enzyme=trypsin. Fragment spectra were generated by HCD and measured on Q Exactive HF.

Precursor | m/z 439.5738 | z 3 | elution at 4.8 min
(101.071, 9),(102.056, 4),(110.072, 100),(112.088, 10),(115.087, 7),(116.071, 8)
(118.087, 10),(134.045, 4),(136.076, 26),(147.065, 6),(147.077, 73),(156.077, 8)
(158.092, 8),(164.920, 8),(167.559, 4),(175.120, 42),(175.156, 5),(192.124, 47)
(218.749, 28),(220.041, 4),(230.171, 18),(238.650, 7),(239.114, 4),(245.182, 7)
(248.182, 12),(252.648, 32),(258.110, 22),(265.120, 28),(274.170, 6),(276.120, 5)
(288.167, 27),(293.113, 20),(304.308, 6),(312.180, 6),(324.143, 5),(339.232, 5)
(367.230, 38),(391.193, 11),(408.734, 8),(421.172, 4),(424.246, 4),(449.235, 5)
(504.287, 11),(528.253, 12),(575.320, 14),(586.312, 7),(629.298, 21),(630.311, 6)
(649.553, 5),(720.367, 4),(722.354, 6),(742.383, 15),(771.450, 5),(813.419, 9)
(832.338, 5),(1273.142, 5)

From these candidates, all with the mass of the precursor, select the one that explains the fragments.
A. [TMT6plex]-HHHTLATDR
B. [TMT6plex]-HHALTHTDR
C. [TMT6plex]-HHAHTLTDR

B, i.e. [TMT6plex]-HHALTHTDR.

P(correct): 99%
Annotation: 175.120 (y1), 391.193 (y3), 528.253 (y4), 629.298 (y5), 742.383 (y6), 813.419 (y7), 367.230 (b1), 504.287 (b2), 252.648 (b2^2+), 575.320 (b3), 288.167 (b3^2+), 158.092 (y1-NH3), 771.450 (b5-H2O), 339.232 (a1), 239.114 (internal-TH), 110.072 (immonium H), 112.088 (immonium R-NH3), 230.171 (whole tag)